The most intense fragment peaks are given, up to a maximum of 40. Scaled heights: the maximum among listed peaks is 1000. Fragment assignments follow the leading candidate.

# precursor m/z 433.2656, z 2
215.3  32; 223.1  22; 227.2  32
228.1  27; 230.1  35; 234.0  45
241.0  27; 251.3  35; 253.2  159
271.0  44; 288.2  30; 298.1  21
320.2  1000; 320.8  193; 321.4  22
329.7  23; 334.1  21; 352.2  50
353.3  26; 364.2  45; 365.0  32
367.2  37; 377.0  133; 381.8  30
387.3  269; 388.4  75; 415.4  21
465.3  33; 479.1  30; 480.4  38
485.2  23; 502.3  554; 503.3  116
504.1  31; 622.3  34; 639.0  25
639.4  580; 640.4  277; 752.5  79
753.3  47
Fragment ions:
  227.2 b2
  288.2 y2
  320.2 y5++
  364.2 b3
  377.0 y6++
  387.3 y3
  388.4 y3 isotope
  502.3 y4
  503.3 y4 isotope
  622.3 y5-NH3
  639.4 y5
  640.4 y5 isotope
  752.5 y6
  753.3 y6 isotope
Candidate peptides:
1) IIHDVLR (99%)
Formula: C39H68N12O10
Calculated mass: 864.5181 Da
Error: -1.7 ppm
Taxon: Arabidopsis thaliana
Measured neutral mass: 864.517 Da
Order not shown by the fragments: L6-R7

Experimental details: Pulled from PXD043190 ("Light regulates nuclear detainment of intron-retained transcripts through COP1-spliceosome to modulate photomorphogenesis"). Species of origin: Arabidopsis thaliana. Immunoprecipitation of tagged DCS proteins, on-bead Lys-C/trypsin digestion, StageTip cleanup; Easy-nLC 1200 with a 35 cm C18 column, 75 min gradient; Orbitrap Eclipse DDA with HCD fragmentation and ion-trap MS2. Sample conditions: genotype: DCS6 overexpression (YFP tag); treatment: immunoprecipitation bait DCS6 (YFP tag). The enzyme used for digestion was trypsin. Fragmentation was done with HCD. Fragment tolerance: 0.5 m/z.